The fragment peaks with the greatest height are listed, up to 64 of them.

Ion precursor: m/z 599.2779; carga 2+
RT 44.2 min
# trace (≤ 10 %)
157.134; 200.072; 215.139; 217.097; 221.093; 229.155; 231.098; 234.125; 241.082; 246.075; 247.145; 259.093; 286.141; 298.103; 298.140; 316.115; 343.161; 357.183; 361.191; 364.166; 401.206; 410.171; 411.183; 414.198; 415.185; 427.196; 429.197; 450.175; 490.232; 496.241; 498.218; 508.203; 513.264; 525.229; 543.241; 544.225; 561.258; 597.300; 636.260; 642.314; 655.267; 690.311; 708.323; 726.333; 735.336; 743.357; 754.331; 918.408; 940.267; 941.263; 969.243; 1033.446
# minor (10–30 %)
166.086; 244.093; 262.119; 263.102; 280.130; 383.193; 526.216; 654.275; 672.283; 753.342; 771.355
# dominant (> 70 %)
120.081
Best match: GEELDQVFNF
Assignment confidence: 98%
Calculated monoisotopic mass: 1196.5350 Da
Precursor error: +5.2 ppm
Intensity explained: 71%
Backbone bonds with an ion: 7 of 9
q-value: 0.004
Specificity: one end was not made by the enzyme
Stretches of unproven order: G1-E3
Fragment ions: immonium F = 120.081, y1+ = 166.086, int(EE-CO) = 231.098, int(EE-H2O) = 241.082, int(DQ) = 244.093, int(VF) = 247.145, int(EE) = 259.093, y2-H2O+ = 262.119, y2-NH3+ = 263.102, y2+ = 280.130, b3-H2O+ = 298.103, b3+ = 316.115, int(DQV) = 343.161, a4+ = 401.206, y3-NH3+ = 410.171, b4-H2O+ = 411.183, y3+ = 427.196, b4+ = 429.197, int(DQVF) = 490.232, b5-H2O+ = 526.216, b5+ = 544.225, b6-H2O+ = 654.275, b6+ = 672.283, a7+ = 743.357, b7-H2O+ = 753.342, b7-NH3+ = 754.331, b7+ = 771.355

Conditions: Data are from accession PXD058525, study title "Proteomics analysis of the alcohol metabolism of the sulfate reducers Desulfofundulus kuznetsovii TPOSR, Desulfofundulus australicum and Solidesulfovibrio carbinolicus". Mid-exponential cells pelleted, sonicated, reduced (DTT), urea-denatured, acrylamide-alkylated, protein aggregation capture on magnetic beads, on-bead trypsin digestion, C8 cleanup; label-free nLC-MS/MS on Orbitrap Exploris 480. Protease for the digest: trypsin. Acquired on Orbitrap Exploris 480 with HCD.